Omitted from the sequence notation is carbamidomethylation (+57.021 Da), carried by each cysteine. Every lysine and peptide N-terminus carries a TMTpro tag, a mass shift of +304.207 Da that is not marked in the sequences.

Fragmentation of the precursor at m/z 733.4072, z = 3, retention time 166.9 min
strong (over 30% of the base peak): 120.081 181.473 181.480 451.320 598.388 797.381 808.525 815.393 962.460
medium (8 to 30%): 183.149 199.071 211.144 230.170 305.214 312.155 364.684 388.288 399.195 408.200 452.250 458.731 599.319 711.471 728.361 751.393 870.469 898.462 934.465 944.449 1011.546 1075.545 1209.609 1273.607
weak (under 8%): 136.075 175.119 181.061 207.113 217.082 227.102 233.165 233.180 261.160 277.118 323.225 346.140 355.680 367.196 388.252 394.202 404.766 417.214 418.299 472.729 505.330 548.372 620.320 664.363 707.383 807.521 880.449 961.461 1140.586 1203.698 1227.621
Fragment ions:
808.53,y4
962.46,b5
598.39,y2
451.32,y1
815.39,b4
120.08,imm F
797.38,b4-H2O
728.36,b3
183.15,internal-PL-CO
452.25,b1
898.46,b5-CH4SO
1273.61,b8-H2O
944.45,b5-H2O
711.47,y3
599.32,b2
305.21,whole tag
934.47,a5
751.39,b4-CH4SO
211.14,internal-PL
1075.55,b6
1011.55,b6-CH4SO
199.07,internal-ES-H2O
404.77,y4^2
664.36,b3-CH4SO
233.17,internal-FI-CO
1140.59,b7-CH4SO
217.08,internal-ES
261.16,internal-FI
277.12,internal-FE
1227.62,b8-CH4SO
Sequence: M(ox)FESFIESVPLFK (99%)
PTMs: oxidation on M1 | Precursor mass error: +0.3 ppm | Explained intensity: 70% | Bond coverage: 10 of 12 | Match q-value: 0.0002 | From protein: cAMP-dependent protein kinase type II-alpha regulatory subunit (Prkar2a, P12367) | Taxon: Mus musculus | Precursor neutral mass: 2197.200 Da | Order not shown by the fragments: E7-V9

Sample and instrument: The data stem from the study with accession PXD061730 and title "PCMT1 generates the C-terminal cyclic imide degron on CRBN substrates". The study covers Homo sapiens and Mus musculus. Sample conditions: run type: fraction series; material: hippocampus; tmt channels: wild type and Crbn knockout mice (4 each); fraction: 10. The proteins had been digested by trypsin. Fragmentation by HCD; spectra measured on Orbitrap Eclipse.